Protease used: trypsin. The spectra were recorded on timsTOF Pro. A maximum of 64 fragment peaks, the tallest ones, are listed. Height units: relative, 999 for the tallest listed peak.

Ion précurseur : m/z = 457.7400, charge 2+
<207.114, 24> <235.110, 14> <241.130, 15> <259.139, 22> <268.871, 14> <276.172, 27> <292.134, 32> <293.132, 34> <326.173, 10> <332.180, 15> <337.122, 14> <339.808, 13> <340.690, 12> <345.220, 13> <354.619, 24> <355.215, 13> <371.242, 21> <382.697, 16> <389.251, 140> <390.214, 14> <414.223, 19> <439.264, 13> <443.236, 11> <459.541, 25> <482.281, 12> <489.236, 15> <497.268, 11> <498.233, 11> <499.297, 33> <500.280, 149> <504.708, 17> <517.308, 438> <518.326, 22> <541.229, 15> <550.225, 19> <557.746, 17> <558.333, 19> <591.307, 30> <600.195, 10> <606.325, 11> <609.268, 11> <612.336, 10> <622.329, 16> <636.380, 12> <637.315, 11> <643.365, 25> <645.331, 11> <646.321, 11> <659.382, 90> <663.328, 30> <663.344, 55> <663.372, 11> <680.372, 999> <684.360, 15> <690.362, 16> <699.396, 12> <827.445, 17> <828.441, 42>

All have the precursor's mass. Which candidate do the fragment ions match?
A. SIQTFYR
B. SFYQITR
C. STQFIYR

Candidate B.

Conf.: good
What each peak is: a2 207.114 | b2 235.110 | y2-NH3 259.139 | y5-NH3++ 332.180 | y5++ 340.690 | y3-H2O 371.242 | y3 389.251 | y6++ 414.223 | y4-H2O 499.297 | y4-NH3 500.280 | y4 517.308 | y5-NH3 663.344 | y5 680.372 | y6 827.445